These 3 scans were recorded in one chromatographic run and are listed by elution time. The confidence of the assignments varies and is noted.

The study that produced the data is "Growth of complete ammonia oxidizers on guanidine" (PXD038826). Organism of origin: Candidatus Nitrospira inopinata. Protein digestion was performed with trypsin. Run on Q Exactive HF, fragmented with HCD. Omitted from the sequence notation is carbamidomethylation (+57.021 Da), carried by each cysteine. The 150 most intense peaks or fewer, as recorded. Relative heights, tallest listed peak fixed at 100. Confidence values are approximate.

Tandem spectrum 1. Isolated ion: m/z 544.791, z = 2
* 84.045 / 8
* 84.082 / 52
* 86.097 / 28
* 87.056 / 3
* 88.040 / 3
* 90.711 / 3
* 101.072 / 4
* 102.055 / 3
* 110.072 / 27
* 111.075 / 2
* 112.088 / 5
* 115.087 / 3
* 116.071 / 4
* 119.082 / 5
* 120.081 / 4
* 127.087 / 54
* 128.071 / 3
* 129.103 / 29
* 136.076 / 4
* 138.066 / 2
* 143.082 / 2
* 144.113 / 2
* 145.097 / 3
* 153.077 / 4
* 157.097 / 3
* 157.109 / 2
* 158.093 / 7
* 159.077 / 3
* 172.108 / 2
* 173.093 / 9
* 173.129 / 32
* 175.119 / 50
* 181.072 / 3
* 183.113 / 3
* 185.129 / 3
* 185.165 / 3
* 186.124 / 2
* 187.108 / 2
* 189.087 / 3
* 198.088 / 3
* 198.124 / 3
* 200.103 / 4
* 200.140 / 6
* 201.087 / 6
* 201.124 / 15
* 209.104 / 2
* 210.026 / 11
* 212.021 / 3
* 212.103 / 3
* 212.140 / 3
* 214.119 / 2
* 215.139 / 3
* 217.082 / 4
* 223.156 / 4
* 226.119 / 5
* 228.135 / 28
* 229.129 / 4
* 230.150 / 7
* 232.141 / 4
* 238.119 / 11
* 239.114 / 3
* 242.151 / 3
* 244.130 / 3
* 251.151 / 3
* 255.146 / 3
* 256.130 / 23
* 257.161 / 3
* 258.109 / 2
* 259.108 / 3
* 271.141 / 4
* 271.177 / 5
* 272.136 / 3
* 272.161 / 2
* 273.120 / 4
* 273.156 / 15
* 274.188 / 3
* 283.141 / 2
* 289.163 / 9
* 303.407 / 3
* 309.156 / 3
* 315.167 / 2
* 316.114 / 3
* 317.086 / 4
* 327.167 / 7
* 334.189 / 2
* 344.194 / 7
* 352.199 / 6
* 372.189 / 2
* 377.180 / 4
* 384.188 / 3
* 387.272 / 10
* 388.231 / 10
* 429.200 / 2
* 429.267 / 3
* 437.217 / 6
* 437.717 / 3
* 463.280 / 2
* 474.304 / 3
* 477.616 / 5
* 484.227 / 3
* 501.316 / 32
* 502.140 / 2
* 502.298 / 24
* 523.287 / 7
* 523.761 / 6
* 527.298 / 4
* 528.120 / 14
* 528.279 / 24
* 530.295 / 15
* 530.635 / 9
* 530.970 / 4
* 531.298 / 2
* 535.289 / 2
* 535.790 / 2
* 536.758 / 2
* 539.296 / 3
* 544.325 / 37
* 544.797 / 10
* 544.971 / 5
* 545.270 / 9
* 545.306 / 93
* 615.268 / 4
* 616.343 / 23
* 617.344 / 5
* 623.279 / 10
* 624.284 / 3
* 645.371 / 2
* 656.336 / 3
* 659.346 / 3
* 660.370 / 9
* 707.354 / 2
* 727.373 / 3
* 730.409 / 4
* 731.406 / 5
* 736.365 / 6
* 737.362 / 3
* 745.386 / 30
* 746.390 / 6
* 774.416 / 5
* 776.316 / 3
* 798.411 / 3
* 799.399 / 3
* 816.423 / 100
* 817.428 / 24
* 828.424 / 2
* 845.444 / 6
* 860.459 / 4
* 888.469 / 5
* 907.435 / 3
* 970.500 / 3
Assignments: 175.119 [y(1)], 289.163 [y(2)], 388.231 [y(3)], 501.316 [y(4)], 616.343 [y(5)], 745.386 [y(6)], 816.423 [y(7)], 273.156 [b(2)], 344.194 [b(3)], 157.109 [y(1)-18], 158.093 [y(1)-17], 272.136 [y(2)-17], 727.373 [y(6)-18], 798.411 [y(7)-18], 799.399 [y(7)-17], 970.500 [y(8)-17], 255.146 [b(2)-18], 256.130 [b(2)-17], 327.167 [b(3)-17], 535.790 [prec-18^2], 316.114 [internal-AED], 372.189 [internal-K(carb)AE], 429.200 [internal-AEDL], 84.045 [Imm-E-18], 86.097 [Imm-L/I], 87.056 [Imm-N], 88.040 [Imm-D], 102.055 [Imm-E], 112.088 [Imm-R-17], 617.344 [y(5) 13C], 746.390 [y(6) 13C], 817.428 [y(7) 13C]
Leading candidate: TK(carb)AEDLVNR (85%); something unlisted (15%)
Molecular formula: C44H77N15O17
Matched intensity: 33%
Bonds covered: 7 of 8
Protein's organism: Candidatus Nitrospira
Precursor neutral mass: 1087.567 Da

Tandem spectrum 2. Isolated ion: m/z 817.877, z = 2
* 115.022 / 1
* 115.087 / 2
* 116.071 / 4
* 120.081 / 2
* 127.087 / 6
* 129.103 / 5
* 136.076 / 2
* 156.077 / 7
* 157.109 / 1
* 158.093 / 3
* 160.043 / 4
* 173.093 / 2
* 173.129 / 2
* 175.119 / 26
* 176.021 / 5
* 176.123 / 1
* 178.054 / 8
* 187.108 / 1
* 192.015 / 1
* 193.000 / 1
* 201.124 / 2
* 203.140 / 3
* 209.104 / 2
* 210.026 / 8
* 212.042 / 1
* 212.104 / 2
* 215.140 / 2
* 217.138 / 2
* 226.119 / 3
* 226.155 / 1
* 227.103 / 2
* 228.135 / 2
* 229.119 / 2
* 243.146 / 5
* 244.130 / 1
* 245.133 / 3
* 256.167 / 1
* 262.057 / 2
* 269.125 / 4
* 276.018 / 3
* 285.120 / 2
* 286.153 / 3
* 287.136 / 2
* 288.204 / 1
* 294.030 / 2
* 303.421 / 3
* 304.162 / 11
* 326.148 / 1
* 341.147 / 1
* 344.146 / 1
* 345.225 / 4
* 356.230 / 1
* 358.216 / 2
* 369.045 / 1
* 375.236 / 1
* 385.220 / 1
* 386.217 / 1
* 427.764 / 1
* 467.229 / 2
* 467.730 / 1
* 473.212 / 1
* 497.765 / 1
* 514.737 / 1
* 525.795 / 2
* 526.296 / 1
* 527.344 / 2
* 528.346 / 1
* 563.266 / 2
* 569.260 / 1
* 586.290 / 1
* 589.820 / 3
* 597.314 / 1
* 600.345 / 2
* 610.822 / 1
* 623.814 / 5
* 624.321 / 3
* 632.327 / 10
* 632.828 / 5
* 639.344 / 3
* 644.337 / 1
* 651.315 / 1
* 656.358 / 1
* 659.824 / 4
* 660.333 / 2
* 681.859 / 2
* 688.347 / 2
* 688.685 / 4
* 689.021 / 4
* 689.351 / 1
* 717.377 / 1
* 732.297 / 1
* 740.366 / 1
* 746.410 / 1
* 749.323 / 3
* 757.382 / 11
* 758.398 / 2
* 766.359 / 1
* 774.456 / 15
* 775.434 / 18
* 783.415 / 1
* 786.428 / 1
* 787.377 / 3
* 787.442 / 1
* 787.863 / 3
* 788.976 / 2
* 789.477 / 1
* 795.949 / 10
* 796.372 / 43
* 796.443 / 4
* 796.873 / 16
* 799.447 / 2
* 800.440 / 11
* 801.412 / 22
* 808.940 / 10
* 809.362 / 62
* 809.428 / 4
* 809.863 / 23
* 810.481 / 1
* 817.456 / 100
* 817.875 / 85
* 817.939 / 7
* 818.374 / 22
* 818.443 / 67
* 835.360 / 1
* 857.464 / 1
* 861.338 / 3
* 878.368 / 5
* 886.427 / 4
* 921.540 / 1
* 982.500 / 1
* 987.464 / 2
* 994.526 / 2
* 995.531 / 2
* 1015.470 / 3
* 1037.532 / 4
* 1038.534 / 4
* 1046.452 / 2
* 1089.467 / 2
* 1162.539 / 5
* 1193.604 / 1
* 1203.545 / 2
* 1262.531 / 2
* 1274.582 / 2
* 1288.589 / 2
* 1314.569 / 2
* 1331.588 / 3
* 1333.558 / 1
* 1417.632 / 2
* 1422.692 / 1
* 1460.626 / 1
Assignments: 175.119 [y(1)], 304.162 [y(2)], 757.382 [y(6)], 886.427 [y(7)], 1015.470 [y(8)], 1162.539 [y(9)], 659.824 [y(10)^2], 473.212 [b(4)], 749.323 [b(6)], 878.368 [b(7)], 1089.467 [b(9)], 1331.588 [b(11)], 1460.626 [b(12)], 157.109 [y(1)-18], 158.093 [y(1)-17], 286.153 [y(2)-18], 287.136 [y(2)-17], 740.366 [y(6)-17], 651.315 [y(10)-17^2], 732.297 [b(6)-17], 861.338 [b(7)-17], 1314.569 [b(11)-17], 809.362 [prec-17^2], 817.875 [prec^2], 341.147 [internal-EPN], 120.081 [Imm-F], 176.123 [y(1) 13C], 809.863 [prec-17^2 13C], 818.374 [prec^2 13C]
Leading candidate: (carb)-SGERFEEPNLEER (65%); something unlisted (35%)
Precursor neutral mass: 1633.739 Da

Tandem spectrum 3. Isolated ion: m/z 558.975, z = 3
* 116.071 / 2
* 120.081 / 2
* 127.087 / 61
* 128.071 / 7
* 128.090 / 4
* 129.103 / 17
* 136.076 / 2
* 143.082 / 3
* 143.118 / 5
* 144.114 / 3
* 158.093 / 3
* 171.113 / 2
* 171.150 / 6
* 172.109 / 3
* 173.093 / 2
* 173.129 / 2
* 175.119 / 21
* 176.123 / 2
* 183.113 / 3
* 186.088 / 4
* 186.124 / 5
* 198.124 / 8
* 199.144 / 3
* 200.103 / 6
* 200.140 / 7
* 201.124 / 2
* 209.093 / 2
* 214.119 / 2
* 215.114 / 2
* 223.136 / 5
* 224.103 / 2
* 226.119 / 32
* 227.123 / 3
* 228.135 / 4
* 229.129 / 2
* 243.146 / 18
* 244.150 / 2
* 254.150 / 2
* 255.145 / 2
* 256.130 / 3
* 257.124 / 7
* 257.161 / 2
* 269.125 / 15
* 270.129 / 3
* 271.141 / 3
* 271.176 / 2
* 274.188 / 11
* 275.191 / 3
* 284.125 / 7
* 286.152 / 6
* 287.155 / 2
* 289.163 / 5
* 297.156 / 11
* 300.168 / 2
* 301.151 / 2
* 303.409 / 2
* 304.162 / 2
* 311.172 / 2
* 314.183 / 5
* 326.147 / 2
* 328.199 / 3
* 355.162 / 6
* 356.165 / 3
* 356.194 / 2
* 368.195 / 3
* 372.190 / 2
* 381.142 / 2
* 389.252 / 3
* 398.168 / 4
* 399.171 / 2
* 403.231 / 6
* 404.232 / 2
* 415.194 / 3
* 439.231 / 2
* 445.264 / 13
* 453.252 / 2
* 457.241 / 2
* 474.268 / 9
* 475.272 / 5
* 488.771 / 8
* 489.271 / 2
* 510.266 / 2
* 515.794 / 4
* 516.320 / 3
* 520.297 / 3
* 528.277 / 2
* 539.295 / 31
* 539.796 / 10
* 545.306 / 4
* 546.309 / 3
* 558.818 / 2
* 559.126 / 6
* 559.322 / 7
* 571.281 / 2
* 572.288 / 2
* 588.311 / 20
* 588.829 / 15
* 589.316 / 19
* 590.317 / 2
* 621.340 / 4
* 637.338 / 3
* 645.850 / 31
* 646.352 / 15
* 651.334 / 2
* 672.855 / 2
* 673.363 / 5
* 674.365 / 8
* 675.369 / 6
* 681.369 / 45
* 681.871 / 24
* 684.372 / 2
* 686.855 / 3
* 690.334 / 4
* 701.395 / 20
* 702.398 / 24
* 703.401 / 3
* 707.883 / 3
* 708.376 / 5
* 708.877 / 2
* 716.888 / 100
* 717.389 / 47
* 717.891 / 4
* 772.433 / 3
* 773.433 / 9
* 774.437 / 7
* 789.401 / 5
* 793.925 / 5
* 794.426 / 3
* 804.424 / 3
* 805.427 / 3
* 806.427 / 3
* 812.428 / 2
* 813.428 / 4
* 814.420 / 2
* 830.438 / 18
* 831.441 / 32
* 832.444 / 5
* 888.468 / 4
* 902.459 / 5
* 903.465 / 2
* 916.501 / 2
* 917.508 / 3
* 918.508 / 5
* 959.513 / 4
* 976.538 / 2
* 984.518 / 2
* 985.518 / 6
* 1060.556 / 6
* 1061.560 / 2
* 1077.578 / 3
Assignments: 175.119 [y(1)], 289.163 [y(3)], 445.264 [y(4)], 223.136 [y(4)^2], 806.427 [y(7)], 453.252 [y(8)^2], 976.538 [y(9)], 488.771 [y(9)^2], 1077.578 [y(10)], 539.295 [y(10)^2], 588.829 [y(11)^2], 645.850 [y(12)^2], 681.369 [y(13)^2], 716.888 [y(14)^2], 243.146 [b(2)], 314.183 [b(3)], 158.093 [y(1)-17], 215.114 [y(2)-17], 690.334 [y(6)-17], 789.401 [y(7)-17], 888.468 [y(8)-17], 959.513 [y(9)-17], 1060.556 [y(10)-17], 637.338 [y(12)-17^2], 672.855 [y(13)-17^2], 707.883 [y(14)-18^2], 708.376 [y(14)-17^2], 793.925 [y(15)-17^2], 226.119 [b(2)-17], 297.156 [b(3)-17], 368.195 [b(4)-17], 143.082 [internal-AA], 143.118 [internal-AV-28], 171.113 [internal-AV], 171.150 [internal-VV-28], 173.093 [internal-TA], 173.129 [internal-VT-28], 183.113 [internal-VT-18], 186.088 [internal-AN], 186.124 [internal-NV-28], 199.144 [internal-VV], 201.124 [internal-VT], 214.119 [internal-NV], 257.124 [internal-AAN], 356.194 [internal-AANV], 120.081 [Imm-F], 176.123 [y(1) 13C], 227.123 [b(2)-17 13C], 244.150 [b(2) 13C], 489.271 [y(9)^2 13C], 539.796 [y(10)^2 13C], 646.352 [y(12)^2 13C], 681.871 [y(13)^2 13C], 708.877 [y(14)-17^2 13C], 717.389 [y(14)^2 13C], 717.891 [y(14)^2 13C2], 794.426 [y(15)-17^2 13C], 1061.560 [y(10)-17 13C]
Leading candidate: AK(carb)AANVTAVVFDRGGR (85%); something unlisted (15%)
Molecular formula: C71H119N25O22
Matched intensity: 52%
Bonds covered: 11 of 15
Protein's organism: Candidatus Nitrospira
Precursor neutral mass: 1673.903 Da